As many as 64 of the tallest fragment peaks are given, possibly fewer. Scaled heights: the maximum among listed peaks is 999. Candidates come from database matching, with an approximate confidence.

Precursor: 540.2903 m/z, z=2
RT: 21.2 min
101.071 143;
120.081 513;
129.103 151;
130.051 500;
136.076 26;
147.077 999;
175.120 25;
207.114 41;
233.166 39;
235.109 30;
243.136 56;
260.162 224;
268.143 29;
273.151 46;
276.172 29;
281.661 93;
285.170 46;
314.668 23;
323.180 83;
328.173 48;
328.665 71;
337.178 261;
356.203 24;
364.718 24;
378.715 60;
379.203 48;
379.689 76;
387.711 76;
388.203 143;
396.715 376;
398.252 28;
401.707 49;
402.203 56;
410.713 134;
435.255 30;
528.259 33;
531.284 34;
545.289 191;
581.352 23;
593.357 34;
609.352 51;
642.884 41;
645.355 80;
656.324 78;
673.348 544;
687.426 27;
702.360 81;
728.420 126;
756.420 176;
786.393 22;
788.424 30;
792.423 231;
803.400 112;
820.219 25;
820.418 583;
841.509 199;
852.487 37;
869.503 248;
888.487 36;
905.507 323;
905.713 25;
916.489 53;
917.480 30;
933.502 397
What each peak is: 101.071 [a1] | 120.081 [Imm-F] | 130.051 [y1-NH3] | 147.077 [y1] | 243.136 [y2-NH3] | 260.162 [y2] | 268.143 [b2-NH3] | 273.151 [b4²⁺] | 285.170 [b2] | 328.173 [b5-H2O²⁺] | 328.665 [b5-NH3²⁺] | 337.178 [b5²⁺] | 398.252 [b3] | 401.707 [b6-H2O²⁺] | 402.203 [b6-NH3²⁺] | 410.713 [b6²⁺] | 528.259 [b4-NH3] | 531.284 [prec-H2O²⁺] | 545.289 [b4] | 609.352 [b5-CH4SO] | 645.355 [a5] | 656.324 [b5-NH3] | 673.348 [b5] | 756.420 [b6-CH4SO] | 792.423 [a6] | 820.418 [b6] | 869.503 [b7-CH4SO] | 905.507 [a7] | 933.502 [b7]
Peptide call: QRLM[Oxidation]QFLQ
Conf.: 0.99
Next best: none
Theoretical neutral mass: 1078.5594 Da | Error: +6.2 ppm | Intensity explained: 73% | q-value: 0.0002 | Neutral mass: 1078.566 Da | Stretches of unproven order: Q1-R2

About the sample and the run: Organism: Acididesulfobacillus acetoxydans. Proteins were digested with trypsin. Spectra from Orbitrap Exploris 480, fragmentation method HCD.